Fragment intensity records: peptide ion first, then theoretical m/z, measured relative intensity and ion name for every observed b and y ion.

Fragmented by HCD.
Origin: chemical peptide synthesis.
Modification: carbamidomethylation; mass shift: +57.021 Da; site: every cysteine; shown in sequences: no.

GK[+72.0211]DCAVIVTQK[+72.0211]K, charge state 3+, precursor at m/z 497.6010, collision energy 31
(576.335,100) y4+
(675.404,86) y5+
(147.113,55) y1+
(347.229,47) y2+
(788.488,45) y6+
(258.145,42) b2+
(475.287,23) y3+
(338.205,22) y5++
(373.172,21) b3+
(508.758,13) b9++
(887.556,6) y7+
(288.671,5) y4++
(958.593,2) y8+
(408.700,2) b7++
(604.240,2) b5+
(533.202,1) b4+

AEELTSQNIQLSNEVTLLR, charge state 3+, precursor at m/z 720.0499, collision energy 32
(175.119,100) y1+
(931.521,41) y8+
(330.130,35) b3+
(601.403,34) y5+
(502.335,31) y4+
(1172.663,28) y10+
(1044.605,25) y9+
(288.203,23) y2+
(844.489,21) y7+
(544.261,17) b5+
(401.287,16) y3+
(730.446,16) y6+
(466.264,5) y8++
(631.293,3) b6+
(422.748,2) y7++
(643.377,1) y11++

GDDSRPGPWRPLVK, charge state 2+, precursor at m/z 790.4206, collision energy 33
(646.883,100) y11++
(704.396,36) y12++
(1049.625,36) y9+
(531.216,19) b5+
(147.113,16) y1+
(562.765,12) b10++
(456.318,10) y4+
(525.316,7) y9++
(667.834,6) b12++
(612.419,4) y5+
(246.181,3) y2+
(1124.523,3) b10+
(375.115,3) b4+
(717.368,3) b13++
(603.367,2) y10++
(895.551,2) y7+
(968.422,2) b9+
(288.083,2) b3+

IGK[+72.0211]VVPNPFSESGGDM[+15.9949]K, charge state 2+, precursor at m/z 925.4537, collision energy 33
(371.229,100) b3+
(1281.542,73) y12+
(470.297,34) b4+
(1070.446,33) y10+
(1380.610,14) y13+
(826.325,9) y8+
(610.250,8) y6+
(569.366,7) b5+
(294.148,7) y2+
(1479.678,5) y14+
(1184.489,5) y11+
(147.113,4) y1+
(523.218,4) y5+
(739.293,3) y7+
(535.727,3) y10++
(171.113,3) b2+
(973.393,3) y9+
(641.274,2) y12++

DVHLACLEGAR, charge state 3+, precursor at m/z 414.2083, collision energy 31
(175.119,100) y1+
(303.178,66) y3+
(432.220,62) y4+
(696.313,60) b6+
(405.202,28) b7++
(465.246,26) b4+
(352.162,25) b3+
(536.283,17) b5+
(545.304,9) y5+
(705.335,7) y6+
(348.660,6) b6++
(809.397,4) b7+
(268.645,3) b5++

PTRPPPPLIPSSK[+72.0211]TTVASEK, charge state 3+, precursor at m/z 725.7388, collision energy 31
(603.814,100) y11++
(856.504,76) b8+
(1206.621,53) y11+
(147.113,48) y1+
(969.588,47) b9+
(323.687,44) b6++
(428.756,38) b8++
(372.214,31) b7++
(555.288,19) y10++
(1109.568,17) y10+
(275.161,16) b5++
(634.341,15) y6+
(533.824,15) b10++
(434.225,14) y4+
(199.108,13) b2+
(720.914,6) b13++
(735.388,6) y7+
(1022.536,6) y9+
(771.438,4) b14++
(1529.842,4) y14+
(1319.705,3) y12+
(935.504,2) y8+
(267.150,2) y5++
(743.420,2) b7+

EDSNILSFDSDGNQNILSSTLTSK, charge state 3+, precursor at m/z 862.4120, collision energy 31
(836.472,100) y8+
(147.113,59) y1+
(559.236,43) b5+
(949.556,39) y9+
(723.388,38) y7+
(335.193,35) y3+
(840.408,22) y16++
(532.303,20) y10++
(234.145,20) y2+
(446.152,20) b4+
(636.356,13) y6+
(1362.722,12) y13+
(1014.000,12) y19++
(782.894,6) y15++
(957.458,6) y18++
(362.198,4) y7++
(549.324,3) y5+
(1063.599,2) y10+

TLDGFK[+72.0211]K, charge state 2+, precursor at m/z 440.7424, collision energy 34
(666.346,100) y5+
(347.229,73) y2+
(551.319,50) y4+
(215.139,24) b2+
(494.297,11) y3+
(779.430,9) y6+
(147.113,8) y1+
(330.166,1) b3+
(734.372,1) b6+

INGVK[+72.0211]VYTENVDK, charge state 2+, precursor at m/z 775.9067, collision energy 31
(868.405,100) y7+
(285.156,84) b3+
(1167.589,78) y9+
(967.473,75) y8+
(228.134,42) b2+
(705.341,27) y6+
(1323.679,26) y11+
(475.251,22) y4+
(262.140,21) y2+
(147.113,15) y1+
(604.294,14) y5+
(584.298,14) y9++
(384.224,12) b4+
(584.340,9) b5+
(361.208,7) y3+
(683.409,6) b6+
(1266.658,4) y10+
(1437.722,2) y12+
(947.520,2) b8+
(633.832,1) y10++
(342.208,1) b6++
(702.854,1) b12++
(719.365,1) y12++
(595.806,1) b10++

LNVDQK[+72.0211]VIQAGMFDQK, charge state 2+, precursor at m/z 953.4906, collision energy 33
(228.134,100) b2+
(1037.508,49) y9+
(796.366,45) y7+
(725.329,41) y6+
(147.113,37) y1+
(275.171,35) y2+
(537.267,31) y4+
(924.424,25) y8+
(390.198,25) y3+
(770.404,16) b6+
(327.203,16) b3+
(1136.577,14) y10+
(869.473,13) b7+
(758.895,13) b13++

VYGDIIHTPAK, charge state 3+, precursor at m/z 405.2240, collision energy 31
(263.139,100) b2+
(147.113,5) y1+
(476.267,2) y9++
(666.393,1) y6+
(315.203,1) y3+
(435.187,1) b4+
(553.309,1) y5+
(416.250,1) y4+
(218.150,1) y2+
(277.158,1) y5++
(557.798,1) y10++
(894.504,1) y8+
(447.756,1) y8++
(951.526,1) y9+
(333.700,1) y6++
(390.242,1) y7++
(779.477,1) y7+
(548.271,1) b5+

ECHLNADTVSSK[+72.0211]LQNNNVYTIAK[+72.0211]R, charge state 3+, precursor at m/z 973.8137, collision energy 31
(823.467,100) y6+
(446.272,70) y3+
(175.119,69) y1+
(1036.579,34) y8+
(660.404,25) y5+
(1392.723,22) y11+
(1264.664,20) y10+
(1150.621,18) y9+
(922.536,17) y7+
(753.407,16) y12++
(559.356,9) y4+
(420.669,7) b7++
(375.235,6) y2+
(1315.680,4) y22++
(1127.479,3) b10+
(607.759,3) b11++
(1040.555,3) y17++

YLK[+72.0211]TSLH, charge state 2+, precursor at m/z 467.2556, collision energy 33
(156.077,100) y1+
(657.357,88) y5+
(457.241,49) y4+
(770.441,27) y6+
(356.193,27) y3+
(269.161,26) y2+
(277.155,10) b2+
(477.271,10) b3+
(329.182,9) y5++
(385.724,9) y6++

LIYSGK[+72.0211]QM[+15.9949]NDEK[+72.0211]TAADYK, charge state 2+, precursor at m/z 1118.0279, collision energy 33
(310.176,100) y2+
(668.325,86) y6+
(227.175,83) b2+
(496.240,65) y4+
(425.203,60) y3+
(567.277,60) y5+
(1226.554,47) y10+
(868.441,39) y7+
(997.484,37) y8+
(147.113,35) y1+
(1112.511,29) y9+
(1373.589,27) y11+
(390.239,23) b3+
(1501.647,15) y12+
(1004.944,12) y16++
(477.271,11) b4+